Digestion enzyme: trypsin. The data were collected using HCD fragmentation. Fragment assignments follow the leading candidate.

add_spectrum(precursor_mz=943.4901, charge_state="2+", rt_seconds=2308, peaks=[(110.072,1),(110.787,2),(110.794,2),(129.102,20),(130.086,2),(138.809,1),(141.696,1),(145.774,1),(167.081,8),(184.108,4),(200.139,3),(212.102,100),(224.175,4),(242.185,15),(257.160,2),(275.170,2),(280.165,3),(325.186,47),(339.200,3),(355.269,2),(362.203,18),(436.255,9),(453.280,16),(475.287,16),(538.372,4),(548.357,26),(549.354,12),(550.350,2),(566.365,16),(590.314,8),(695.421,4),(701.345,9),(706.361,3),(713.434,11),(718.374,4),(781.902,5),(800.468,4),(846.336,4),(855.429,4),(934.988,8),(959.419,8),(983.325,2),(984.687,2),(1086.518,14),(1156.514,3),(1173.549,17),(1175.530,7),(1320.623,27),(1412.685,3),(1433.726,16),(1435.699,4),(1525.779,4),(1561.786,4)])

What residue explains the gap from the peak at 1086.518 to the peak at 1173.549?
A residue mass of 87.032, that of serine (S), matches the observed gap of 87.031.

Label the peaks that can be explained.
275.170  y2+ +QK
362.203  y3+ +S
475.287  y4+ +L
590.314  y5+ +D
718.374  y6+ +Q
855.429  y7+ +H
1086.518  y10+ +GSS
1173.549  y11+ +S
1320.623  y12+ +F
1561.786  y14+ +KI
212.102  b2+ +PN
325.186  b3+ +I
453.280  b4+ +K
566.365  b5+ +I
713.434  b6+ +F
800.468  b7+ +S
706.361  b13++
129.102  y1-H2O+
130.086  y1-NH3+
257.160  y2-H2O+
701.345  y6-NH3+
1156.514  y11-NH3+
436.255  b4-NH3+
548.357  b5-H2O+
695.421  b6-H2O+
184.108  a2+
538.372  a5+
934.988  precursor-NH3++
242.185  internal IK
355.269  internal IKI
110.072  Imm-H

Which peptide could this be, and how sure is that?
* PNIKIFSGSSHQDLSQK, near certain, 99%

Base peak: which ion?
The signal at m/z 212.102 corresponds to b2+, namely the first 2 residues (PN), charge 1+.

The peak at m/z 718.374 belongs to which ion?
The ion y6+ accounts for m/z 718.374: the last 6 residues (QDLSQK), charge 1+.

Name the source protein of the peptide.
Ribose-phosphate pyrophosphokinase 1 (PRPS1, P60891), residues 2 to 18; number of other genes with the same peptide: 1.